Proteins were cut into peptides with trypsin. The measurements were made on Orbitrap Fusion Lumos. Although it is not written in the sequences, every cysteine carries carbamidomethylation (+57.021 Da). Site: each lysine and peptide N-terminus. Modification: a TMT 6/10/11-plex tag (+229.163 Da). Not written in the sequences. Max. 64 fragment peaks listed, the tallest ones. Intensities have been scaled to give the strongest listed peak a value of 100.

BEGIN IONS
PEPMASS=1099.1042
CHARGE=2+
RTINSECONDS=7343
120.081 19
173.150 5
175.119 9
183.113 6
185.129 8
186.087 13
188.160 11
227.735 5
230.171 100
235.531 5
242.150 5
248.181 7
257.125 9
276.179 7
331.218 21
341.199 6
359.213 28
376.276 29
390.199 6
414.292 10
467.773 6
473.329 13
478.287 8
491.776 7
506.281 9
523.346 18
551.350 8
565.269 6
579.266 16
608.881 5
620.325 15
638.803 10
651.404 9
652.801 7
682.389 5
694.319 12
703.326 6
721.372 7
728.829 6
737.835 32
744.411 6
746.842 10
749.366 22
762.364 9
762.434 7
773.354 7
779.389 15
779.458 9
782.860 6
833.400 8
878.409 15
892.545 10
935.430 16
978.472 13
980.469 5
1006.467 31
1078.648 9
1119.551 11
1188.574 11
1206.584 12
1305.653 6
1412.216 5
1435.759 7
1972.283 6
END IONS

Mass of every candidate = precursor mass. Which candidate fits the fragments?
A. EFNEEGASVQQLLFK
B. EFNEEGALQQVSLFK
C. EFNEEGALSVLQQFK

C, i.e. EFNEEGALSVLQQFK. Match counts for b and y ions: 9 for A, 11 for B and 16 for C.

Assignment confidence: 0.99
Ion assignments:
230.171 cleaved tag
1006.467 b7+
376.276 y1+
359.213 b1+
749.366 b4+
331.218 a1+
120.081 immonium F
523.346 y2+
935.430 b6+
620.325 b3+
878.409 b5+
978.472 a7+
1206.584 b9+
1119.551 b8+
1188.574 b9-H2O+
892.545 y5+
506.281 b2+
779.458 y4+
1078.648 y7+
651.404 y3+
257.125 int(QQ)
185.129 int(AL)
478.287 a2+
762.434 y4-NH3+
721.372 a4+
1305.653 b10+
242.150 int(LQ)